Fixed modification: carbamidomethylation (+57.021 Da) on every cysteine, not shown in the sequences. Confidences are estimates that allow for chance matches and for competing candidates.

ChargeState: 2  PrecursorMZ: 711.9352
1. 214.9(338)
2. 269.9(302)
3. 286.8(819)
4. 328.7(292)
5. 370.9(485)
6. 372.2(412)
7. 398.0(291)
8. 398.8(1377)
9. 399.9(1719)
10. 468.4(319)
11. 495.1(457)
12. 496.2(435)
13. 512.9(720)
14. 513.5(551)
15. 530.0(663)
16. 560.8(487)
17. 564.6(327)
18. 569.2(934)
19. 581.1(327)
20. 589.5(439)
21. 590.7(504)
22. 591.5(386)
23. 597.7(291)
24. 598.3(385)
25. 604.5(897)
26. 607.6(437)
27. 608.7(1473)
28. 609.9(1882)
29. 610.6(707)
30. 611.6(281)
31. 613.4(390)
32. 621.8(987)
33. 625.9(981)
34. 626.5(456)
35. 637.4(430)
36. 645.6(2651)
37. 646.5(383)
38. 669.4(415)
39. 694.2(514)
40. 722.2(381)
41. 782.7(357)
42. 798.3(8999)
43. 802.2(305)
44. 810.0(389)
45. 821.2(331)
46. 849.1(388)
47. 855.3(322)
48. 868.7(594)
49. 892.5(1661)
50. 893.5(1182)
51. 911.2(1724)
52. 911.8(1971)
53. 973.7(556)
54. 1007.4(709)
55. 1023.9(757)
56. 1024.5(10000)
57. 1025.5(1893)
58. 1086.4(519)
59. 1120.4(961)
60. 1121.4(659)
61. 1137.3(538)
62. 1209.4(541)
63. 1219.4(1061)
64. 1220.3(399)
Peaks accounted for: 530.0 y5+ | 1024.5 y10+ | 1137.3 y11+ +I | 569.2 y11++ | 604.5 y12++ +A | 214.9 b2+ +TI | 1120.4 b11+ | 1219.4 b12+ +V | 645.6 b13++ +A | 398.0 y4-H2O+ | 370.9 a4+ | 398.8 b4+ or y4-NH3+ | 1025.5 y10+ M+1 | 1121.4 b11+ M+1 | 1220.3 b12+ M+1
Leading candidate: TIAIPGKLVNIVAN, 99%
Modified residues: none; Chemical formula: C65H115N17O18; Mass error: -3.3 ppm; Backbone bonds with an ion: 7 of 13; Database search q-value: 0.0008; From protein: Leucine--tRNA ligase (leuS, A0A2T5IKM5); Organism: Trichococcus patagoniensis; Precursor neutral mass: 1421.856 Da; Order taken from the database: T1-I2, P5-V9, N10-I11

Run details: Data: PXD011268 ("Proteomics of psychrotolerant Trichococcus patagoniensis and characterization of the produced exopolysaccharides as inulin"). Species: Trichococcus patagoniensis. The proteins were cleaved with trypsin. Mass spectrometer: LTQ Orbitrap. Fragmentation method: CID. The fragment scans are low resolution (about ±0.5 m/z).